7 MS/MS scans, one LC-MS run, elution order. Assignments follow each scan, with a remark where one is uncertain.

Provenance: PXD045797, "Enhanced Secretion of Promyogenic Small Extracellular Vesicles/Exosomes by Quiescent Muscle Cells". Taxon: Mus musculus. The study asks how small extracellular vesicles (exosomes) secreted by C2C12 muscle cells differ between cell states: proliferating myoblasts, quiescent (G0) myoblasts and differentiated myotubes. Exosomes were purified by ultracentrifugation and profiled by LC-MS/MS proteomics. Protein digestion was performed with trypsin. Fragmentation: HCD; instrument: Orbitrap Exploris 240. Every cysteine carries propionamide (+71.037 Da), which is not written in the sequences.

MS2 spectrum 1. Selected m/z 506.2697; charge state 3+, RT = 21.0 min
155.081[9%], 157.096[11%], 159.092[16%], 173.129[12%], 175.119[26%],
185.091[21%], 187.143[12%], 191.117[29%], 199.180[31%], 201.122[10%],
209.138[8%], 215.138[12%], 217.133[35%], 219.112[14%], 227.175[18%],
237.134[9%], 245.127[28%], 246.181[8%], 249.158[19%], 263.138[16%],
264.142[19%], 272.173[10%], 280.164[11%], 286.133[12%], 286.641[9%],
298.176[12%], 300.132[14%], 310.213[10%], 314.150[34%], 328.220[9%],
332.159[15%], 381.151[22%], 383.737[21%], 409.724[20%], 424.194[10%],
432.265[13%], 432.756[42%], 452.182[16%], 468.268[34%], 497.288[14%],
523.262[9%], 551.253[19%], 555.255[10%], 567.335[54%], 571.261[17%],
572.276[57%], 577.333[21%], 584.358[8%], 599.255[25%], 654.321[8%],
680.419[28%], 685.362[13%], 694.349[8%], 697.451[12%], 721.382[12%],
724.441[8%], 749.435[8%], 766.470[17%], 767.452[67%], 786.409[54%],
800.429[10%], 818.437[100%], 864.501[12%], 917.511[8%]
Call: AFNRSSTLNTHIR
Certainty: tentative
Competing matches: none
Fragment assignments:
y1	175.119
a2	191.117
b2	219.112
b4^2	245.127
b6^2	332.159

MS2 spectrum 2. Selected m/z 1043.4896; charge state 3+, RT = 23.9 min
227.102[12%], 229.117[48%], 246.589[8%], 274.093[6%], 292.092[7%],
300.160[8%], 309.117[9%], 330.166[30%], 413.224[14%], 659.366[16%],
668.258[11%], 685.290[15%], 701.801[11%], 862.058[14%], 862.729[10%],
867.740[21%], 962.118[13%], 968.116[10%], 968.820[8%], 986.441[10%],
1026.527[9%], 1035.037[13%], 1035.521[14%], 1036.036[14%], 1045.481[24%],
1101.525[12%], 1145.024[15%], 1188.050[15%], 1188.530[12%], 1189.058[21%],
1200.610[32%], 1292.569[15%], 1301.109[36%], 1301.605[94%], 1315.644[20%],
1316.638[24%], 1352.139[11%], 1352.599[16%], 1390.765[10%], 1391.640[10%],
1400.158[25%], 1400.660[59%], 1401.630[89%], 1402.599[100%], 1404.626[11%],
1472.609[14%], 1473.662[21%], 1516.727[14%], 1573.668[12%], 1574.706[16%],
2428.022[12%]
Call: DLTPTPESSGSFQEHTVDGENQIVFTHR
Certainty: good
Competing matches: none
Elemental formula: C134H202N38O49 | Calculated mass: 3127.4483 Da | Precursor error: -0.4 ppm | From protein: Tenascin (Tnc, Q80YX1) | Position in protein: 76-103
Fragment assignments:
b2	229.117
b3	330.166
y3	413.224
y5	659.366
y21^2	1188.050
y10	1200.610
y23-NH3^2	1292.569
y23^2	1301.109
y23^2 M+1	1301.605
y11	1315.644
y11 M+1	1316.638
y25-NH3^2	1391.640
y25^2	1400.158
b26-NH3^2	1400.660

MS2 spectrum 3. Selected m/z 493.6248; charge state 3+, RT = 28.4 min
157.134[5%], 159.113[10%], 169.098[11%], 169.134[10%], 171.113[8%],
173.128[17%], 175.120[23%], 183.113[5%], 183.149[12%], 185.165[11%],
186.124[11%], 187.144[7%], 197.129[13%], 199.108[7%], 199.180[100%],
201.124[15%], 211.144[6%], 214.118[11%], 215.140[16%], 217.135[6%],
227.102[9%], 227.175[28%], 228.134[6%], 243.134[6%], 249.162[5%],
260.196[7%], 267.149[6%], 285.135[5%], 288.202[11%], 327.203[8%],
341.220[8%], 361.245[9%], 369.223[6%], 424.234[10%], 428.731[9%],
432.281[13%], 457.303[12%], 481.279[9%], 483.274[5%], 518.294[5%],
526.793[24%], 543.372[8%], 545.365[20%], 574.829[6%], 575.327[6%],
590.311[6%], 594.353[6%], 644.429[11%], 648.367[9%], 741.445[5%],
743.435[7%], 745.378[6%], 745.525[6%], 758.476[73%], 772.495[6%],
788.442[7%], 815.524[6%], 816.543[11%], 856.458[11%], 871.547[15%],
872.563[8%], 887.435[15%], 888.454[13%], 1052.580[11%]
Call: IITVPVFHLFHR
Certainty: good
Competing matches: none
Elemental formula: C73H111N19O14 | Calculated mass: 1477.8558 Da | Precursor error: -2.2 ppm | From protein: Dual E2 ubiquitin-conjugating enzyme/E3 ubiquitin-protein ligase BIRC6 (Birc6, O88738) | Position in protein: 3983-3994
Fragment assignments:
y1	175.120
a2	199.180
b2	227.175
y6^2	428.731
y8^2	526.793
y6	856.458
y8	1052.580

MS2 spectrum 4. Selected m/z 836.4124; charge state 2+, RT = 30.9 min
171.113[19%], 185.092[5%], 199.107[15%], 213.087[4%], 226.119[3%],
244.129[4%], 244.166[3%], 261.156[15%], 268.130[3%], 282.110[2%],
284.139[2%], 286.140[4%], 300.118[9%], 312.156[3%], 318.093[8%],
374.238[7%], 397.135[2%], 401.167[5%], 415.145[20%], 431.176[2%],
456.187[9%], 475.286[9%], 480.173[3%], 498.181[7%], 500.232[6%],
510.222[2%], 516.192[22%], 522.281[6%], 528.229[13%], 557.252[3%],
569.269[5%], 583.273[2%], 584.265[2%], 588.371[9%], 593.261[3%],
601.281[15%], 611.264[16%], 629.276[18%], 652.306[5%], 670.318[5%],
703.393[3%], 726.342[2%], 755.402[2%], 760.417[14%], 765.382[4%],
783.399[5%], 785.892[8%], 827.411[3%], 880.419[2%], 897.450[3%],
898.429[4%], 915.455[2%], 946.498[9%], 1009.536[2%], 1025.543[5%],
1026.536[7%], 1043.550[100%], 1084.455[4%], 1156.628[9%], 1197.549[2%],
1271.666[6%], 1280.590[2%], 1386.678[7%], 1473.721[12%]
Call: TPSDDLPWGDLTLNK
Certainty: firm
Competing matches: none
Elemental formula: C74H114N18O26 | Calculated mass: 1670.8152 Da | Precursor error: -2.9 ppm | From protein: Junctional sarcoplasmic reticulum protein 1 (Jsrp1, Q3MI48) | Position in protein: 116-130
Fragment assignments:
a2	171.113
int PS	185.092
b2	199.107
y2-NH3	244.129
y2	261.156
b3-H2O	268.130
int PSD-H2O	282.110
int PW	284.139
b3	286.140
int PSD	300.118
int SDD	318.093
y3	374.238
b4	401.167
int PSDD	415.145
int SDDL	431.176
int PWGD	456.187
y4	475.286
b5-H2O	498.181
b5	516.192
y9^2	522.281
int PSDDL	528.229
int PWGDL	569.269
y5	588.371
a6	601.281
b6-H2O	611.264
b6	629.276
int PWGDLT	670.318
y6	703.393
y7	760.417
y14^2	785.892
prec-H2O^2	827.411
y8	946.498
y9-H2O	1025.543
y9-NH3	1026.536
y9	1043.550
b10	1084.455
y10	1156.628
b11	1197.549
y11	1271.666
b12-H2O	1280.590
y12	1386.678
y13	1473.721

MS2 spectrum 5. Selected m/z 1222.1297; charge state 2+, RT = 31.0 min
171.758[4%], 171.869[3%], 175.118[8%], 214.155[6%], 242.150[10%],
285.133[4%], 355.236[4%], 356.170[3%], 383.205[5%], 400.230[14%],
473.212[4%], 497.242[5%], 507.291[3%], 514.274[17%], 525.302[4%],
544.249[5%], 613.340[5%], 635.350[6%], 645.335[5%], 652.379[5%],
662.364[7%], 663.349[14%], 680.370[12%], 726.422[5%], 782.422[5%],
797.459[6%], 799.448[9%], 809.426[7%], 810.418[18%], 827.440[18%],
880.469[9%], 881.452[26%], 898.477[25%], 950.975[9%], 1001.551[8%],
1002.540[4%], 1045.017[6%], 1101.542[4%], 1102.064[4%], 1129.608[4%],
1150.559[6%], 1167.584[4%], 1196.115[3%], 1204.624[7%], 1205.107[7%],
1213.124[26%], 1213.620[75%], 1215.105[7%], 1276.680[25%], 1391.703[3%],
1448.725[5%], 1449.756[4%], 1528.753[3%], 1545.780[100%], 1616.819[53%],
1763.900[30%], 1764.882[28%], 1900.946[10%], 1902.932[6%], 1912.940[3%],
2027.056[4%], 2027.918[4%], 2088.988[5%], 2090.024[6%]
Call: QLISTHFAPGDFQGFALVNPQR
Certainty: firm
Competing matches: none
Elemental formula: C112H167N31O31 | Calculated mass: 2442.2444 Da | Precursor error: +0.2 ppm | From protein: Basement membrane-specific heparan sulfate proteoglycan core protein (Hspg2, Q05793) | Position in protein: 1342-1363
Fragment assignments:
y1	175.118
a2	214.155
b2	242.150
int HF	285.133
b3	355.236
int HFA	356.170
y3-NH3	383.205
y3	400.230
int STHF	473.212
y4-NH3	497.242
y4	514.274
b5-H2O	525.302
y5	613.340
a6	652.379
b6-H2O	662.364
b6-NH3	663.349
b6	680.370
y6	726.422
y7	797.459
a7	799.448
b7-H2O	809.426
b7-NH3	810.418
b7	827.440
b8-H2O	880.469
b8-NH3	881.452
b8	898.477
y17^2	950.975
y9	1001.551
y19^2	1045.017
y10	1129.608
b11-NH3	1150.559
b11	1167.584
prec-H2O^2	1213.124
prec-NH3^2	1213.620
y11	1276.680
y12	1391.703
y13	1448.725
y14-NH3	1528.753
y14	1545.780
y15	1616.819
y16	1763.900
y17	1900.946
b18-NH3	1912.940

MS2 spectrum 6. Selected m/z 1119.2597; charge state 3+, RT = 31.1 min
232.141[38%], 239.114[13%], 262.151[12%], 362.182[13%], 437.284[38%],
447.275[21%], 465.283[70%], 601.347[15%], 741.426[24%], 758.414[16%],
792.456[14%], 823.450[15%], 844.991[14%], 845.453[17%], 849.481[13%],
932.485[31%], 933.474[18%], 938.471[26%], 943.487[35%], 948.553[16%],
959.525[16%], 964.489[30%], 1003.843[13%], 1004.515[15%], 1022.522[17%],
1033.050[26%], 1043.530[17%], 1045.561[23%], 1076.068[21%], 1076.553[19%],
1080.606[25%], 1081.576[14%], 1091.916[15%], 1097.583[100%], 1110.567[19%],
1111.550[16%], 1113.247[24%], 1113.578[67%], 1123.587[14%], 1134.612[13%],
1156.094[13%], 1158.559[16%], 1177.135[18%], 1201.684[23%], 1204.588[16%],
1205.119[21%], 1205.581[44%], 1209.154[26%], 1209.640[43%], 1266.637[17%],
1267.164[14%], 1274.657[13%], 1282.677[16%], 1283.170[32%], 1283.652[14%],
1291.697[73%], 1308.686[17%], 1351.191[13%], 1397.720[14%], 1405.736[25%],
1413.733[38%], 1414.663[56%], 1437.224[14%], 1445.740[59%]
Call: VLLSLEHGVWAPNLHFHNPNPEIPALLDGR
Certainty: good
Competing matches: none
Elemental formula: C155H235N43O41 | Calculated mass: 3354.7626 Da | Precursor error: -1.6 ppm | From protein: Fatty acid synthase (Fasn, P19096) | Position in protein: 344-373
Fragment assignments:
y2	232.141
y7	741.426
b7	792.456
y15^2	845.453
b8	849.481
b9	948.553
b18^2	1033.050
y19^2	1076.068
y10	1080.606
b19^2	1081.576
prec-H2O^3	1113.247
prec-NH3^3	1113.578
b10	1134.612
y12-NH3	1274.657
y23^2	1282.677
y23^2 M+1	1283.170
y12	1291.697
y24^2	1351.191
y13	1405.736

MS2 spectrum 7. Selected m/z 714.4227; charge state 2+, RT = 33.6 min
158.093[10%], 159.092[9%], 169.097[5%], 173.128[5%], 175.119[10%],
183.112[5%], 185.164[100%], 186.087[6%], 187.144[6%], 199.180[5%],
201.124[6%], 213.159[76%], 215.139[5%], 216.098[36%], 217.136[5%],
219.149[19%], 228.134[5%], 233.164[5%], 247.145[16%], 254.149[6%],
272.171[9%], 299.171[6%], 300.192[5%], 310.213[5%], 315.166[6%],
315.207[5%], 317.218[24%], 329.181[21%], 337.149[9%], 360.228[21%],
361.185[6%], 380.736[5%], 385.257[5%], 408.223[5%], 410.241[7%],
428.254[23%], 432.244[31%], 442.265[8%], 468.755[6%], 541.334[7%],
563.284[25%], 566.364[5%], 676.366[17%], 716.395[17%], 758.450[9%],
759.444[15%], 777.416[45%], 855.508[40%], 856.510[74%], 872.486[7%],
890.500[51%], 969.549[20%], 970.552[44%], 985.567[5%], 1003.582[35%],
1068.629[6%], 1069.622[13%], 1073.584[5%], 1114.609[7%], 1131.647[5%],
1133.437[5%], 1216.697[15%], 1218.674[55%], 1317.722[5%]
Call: LVFVNPPYLLPR
Certainty: firm
Competing matches: none
Elemental formula: C71H110N16O15 | Calculated mass: 1426.8337 Da | Precursor error: -2.0 ppm | From protein: Cullin-associated NEDD8-dissociated protein 2 (Cand2, Q6ZQ73) | Position in protein: 962-973
Fragment assignments:
y1-NH3	158.093
y1	175.119
a2	185.164
b2	213.159
y2	272.171
b3	360.228
int FVN	361.185
y3	385.257
int VNPP	408.223
y7^2	428.254
y6	758.450
y7	855.508
y8	969.549